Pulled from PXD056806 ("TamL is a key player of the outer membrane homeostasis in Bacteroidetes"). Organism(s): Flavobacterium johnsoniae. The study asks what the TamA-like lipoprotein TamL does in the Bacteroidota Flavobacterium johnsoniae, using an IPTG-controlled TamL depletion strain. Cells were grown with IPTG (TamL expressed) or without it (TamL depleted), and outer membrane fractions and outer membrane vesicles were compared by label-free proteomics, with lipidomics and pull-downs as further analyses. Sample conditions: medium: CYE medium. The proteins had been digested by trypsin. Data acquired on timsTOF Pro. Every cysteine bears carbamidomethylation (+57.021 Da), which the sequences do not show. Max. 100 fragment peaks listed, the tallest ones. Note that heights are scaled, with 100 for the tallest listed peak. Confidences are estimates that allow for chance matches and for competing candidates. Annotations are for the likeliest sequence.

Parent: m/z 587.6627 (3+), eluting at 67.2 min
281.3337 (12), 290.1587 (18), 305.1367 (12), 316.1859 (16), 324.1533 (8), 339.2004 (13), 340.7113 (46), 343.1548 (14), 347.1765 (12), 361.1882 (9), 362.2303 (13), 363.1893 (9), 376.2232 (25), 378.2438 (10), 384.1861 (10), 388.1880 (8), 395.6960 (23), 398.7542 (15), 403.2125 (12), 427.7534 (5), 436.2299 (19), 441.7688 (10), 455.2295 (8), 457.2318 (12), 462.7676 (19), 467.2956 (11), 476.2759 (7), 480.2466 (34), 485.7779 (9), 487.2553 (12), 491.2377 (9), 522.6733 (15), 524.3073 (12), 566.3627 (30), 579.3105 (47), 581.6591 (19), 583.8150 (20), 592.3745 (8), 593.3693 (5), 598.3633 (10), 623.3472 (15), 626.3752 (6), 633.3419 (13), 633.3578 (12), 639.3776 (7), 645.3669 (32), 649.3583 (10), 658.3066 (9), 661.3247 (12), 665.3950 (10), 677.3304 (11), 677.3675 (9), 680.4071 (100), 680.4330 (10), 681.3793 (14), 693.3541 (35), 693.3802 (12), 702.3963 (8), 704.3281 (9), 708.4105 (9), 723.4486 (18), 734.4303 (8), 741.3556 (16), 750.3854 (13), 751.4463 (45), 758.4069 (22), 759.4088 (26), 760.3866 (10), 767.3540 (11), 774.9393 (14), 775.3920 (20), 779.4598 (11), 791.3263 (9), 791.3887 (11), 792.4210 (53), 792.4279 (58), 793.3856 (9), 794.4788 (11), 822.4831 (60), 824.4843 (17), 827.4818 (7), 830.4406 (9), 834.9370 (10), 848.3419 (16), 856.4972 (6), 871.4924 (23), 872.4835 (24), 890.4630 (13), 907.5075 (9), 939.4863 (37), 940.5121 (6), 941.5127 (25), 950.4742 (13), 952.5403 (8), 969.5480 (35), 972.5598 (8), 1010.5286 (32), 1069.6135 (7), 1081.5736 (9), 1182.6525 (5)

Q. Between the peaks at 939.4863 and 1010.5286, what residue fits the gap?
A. The observed gap, 71.0423, agrees with the residue mass of alanine (A), 71.0371.

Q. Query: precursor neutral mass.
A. That works out to 1759.966 Da: (m/z − 1.00728) × 3.

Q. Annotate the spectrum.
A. 680.4071 -> b7, 822.4831 -> b9, 792.4279 -> y7, 579.3105 -> y5, 340.7113 -> b7++, 751.4463 -> b8, 939.4863 -> y8, 969.5480 -> b10, 693.3541 -> y6, 480.2466 -> y4, 1010.5286 -> y9, 566.3627 -> b6, 759.4088 -> y15-H2O++, 376.2232 -> b8++, 775.3920 -> y7-NH3, 581.6591 -> precursor-H2O+++, 290.1587 -> y5++, 723.4486 -> a8, 347.1765 -> y6++, 378.2438 -> b4-H2O, 1081.5736 -> y10, 361.1882 -> int(FVN), 734.4303 -> b8-NH3, 952.5403 -> b10-NH3, 476.2759 -> b10-H2O++, 1182.6525 -> b12

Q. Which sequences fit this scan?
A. KPVAGLNAAFVNVGFEK [99%]